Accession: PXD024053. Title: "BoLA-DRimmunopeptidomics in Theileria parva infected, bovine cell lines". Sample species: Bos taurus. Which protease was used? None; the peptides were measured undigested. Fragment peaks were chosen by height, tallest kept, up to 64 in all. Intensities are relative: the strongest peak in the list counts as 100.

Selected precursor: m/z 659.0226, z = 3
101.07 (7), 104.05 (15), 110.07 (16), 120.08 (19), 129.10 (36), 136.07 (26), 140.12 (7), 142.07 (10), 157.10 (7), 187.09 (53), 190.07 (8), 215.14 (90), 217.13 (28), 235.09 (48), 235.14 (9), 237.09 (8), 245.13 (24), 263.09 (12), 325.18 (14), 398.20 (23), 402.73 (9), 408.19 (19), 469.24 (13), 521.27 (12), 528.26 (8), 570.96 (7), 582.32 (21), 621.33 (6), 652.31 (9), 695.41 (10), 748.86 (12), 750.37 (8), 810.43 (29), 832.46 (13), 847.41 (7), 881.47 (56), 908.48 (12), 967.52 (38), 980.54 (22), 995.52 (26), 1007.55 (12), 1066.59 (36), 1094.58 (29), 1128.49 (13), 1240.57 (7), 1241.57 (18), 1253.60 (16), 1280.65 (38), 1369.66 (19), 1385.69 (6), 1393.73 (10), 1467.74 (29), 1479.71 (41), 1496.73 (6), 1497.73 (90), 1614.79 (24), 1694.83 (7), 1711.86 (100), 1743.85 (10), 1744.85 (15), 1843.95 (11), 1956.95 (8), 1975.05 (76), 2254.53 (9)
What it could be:
#1 SPDKKYIYVADILAHEI: 0.99
Mods: none
Chemical formula: C92H143N21O27
Calculated mass: 1974.0462 Da
Precursor error: -0.1 ppm
Species: Bos taurus
Fragment matches: 110.07 = H immonium | 136.07 = Y immonium | 157.10 = a2 | 398.20 = y3 | 469.24 = y4 | 582.32 = y5 | 695.41 = y6 | 810.43 = y7 | 832.46 = b7 | 881.47 = y8 | 967.52 = a8 | 980.54 = y9 | 995.52 = b8 | 1066.59 = a9 | 1094.58 = b9 | 1280.65 = b11 | 1393.73 = b12 | 1843.95 = b16 | 1975.05 = parent